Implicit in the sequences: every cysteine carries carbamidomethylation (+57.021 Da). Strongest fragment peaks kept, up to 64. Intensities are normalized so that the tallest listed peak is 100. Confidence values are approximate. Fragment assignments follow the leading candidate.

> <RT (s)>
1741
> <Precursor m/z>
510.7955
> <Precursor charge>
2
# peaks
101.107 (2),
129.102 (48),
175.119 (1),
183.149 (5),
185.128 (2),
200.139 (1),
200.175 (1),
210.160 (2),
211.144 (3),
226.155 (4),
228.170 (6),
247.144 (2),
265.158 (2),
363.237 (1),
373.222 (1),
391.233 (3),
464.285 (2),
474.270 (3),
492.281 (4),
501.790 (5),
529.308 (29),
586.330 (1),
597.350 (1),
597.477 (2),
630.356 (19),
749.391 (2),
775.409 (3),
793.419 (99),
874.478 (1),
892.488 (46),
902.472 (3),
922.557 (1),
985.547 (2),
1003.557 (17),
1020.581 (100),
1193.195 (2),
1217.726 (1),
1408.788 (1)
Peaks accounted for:
y1 +R: 175.12
y5: 529.31
y5²⁺: 265.16
y6 +T: 630.36
y7 +Y: 793.42
y8 +V: 892.49
b2 +KV: 228.17
b3 +Y: 391.23
b4 +T: 492.28
y7-H2O: 775.41
y8-H2O: 874.48
b2-H2O: 210.16
b2-NH3: 211.14
b3-H2O: 373.22
b4-H2O: 474.27
a1: 101.11
a2: 200.18
a3: 363.24
a4: 464.29
precursor-H2O²⁺: 501.79
precursor: 1020.58
Possible peptides:
- KVYTPVASR (firm)
Modified residues: none
Theoretical neutral mass: 1019.5764 Da
Error: +0.1 ppm
Matched intensity: 78%
Cleavages seen: 5 of 8
Protein: E3 ubiquitin-protein ligase RAD18 (RAD18, Q9NS91)
Species: Homo sapiens

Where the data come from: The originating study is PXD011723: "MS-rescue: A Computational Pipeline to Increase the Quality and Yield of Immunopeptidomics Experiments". The sample was prepared from Homo sapiens. Immunopeptidomics of the Jurkat T-cell leukemia line, in which HLA class I peptides were isolated after cell lysis with different detergents at concentrations above or below their critical micelle concentration. The data serve to test a computational pipeline that refines peptide-spectrum assignment using the HLA allele binding specificities of the cell line. Experimental condition: strain: Jurkat; material: cells; health: T-cell acute lymphoblastic leukemia; treatment: lysis with sodium deoxycholate; dose: 0.25% (w/v); extract: HLA class I immunoprecipitation (W6/32); fraction: pooled odd fractions. Protease treatment was omitted before the peptides were measured. Measurements were performed with Orbitrap Fusion Lumos as the instrument.